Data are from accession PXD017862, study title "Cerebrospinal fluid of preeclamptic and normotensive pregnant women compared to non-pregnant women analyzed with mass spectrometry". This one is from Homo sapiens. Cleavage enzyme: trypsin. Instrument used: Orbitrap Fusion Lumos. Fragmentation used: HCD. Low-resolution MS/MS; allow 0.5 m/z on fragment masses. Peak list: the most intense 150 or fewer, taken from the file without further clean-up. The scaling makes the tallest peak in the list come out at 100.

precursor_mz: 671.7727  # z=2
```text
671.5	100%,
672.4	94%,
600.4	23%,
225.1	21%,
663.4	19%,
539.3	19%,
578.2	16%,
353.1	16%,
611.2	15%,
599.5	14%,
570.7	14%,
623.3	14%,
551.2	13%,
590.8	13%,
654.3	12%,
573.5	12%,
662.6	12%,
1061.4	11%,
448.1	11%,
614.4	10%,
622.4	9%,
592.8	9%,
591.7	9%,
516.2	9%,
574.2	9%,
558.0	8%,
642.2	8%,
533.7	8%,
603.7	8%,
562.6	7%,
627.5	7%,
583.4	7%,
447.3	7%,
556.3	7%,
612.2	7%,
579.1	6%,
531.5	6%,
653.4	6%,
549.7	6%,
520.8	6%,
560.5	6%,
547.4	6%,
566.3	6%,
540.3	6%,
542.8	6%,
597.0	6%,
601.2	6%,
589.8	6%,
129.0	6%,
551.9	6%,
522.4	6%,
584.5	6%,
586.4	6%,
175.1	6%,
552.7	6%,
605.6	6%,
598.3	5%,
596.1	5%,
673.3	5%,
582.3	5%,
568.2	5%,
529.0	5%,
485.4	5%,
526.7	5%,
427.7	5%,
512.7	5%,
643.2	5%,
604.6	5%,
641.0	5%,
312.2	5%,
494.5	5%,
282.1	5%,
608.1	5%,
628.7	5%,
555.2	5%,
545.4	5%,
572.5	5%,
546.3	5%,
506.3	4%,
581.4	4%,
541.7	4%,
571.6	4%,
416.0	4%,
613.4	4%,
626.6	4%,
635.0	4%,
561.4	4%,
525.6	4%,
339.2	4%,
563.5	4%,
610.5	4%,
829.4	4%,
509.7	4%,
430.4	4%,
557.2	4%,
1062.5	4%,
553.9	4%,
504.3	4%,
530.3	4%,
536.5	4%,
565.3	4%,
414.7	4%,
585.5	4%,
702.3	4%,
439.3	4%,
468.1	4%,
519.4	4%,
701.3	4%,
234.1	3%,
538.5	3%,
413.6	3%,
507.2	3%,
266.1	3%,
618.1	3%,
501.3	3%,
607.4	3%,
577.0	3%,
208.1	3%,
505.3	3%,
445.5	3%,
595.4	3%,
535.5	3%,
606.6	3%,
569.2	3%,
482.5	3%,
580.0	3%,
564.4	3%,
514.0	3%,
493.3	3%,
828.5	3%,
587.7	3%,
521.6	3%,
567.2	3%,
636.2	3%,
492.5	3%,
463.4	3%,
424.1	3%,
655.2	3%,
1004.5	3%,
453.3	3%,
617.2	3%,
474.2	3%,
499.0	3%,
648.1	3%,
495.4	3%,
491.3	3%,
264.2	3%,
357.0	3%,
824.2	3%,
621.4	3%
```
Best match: SGHGSC(cam)DHGIC(cam)R
P(correct): 0.98
Modifications: carbamidomethylation on C6 and carbamidomethylation on C11
Molecular formula: C50H79N21O19S2
Mass error: +0.4 ppm
Matched intensity: 7%
Cleavages seen: 5 of 11
Taxon: Homo sapiens
Termini: one end was not made by the enzyme
Order taken from the database: S1-H3, S5-D7, H8-G9, I10-C11
Peak labels: 175.1 = y1; 264.2 = b3-H2O; 282.1 = b3; 339.2 = b4; 448.1 = y3; 568.2 = b6-H2O; 642.2 = y5; 662.6 = parent-H2O++; 701.3 = b7; 1004.5 = y8; 1061.4 = y9; 1062.5 = y9 iso1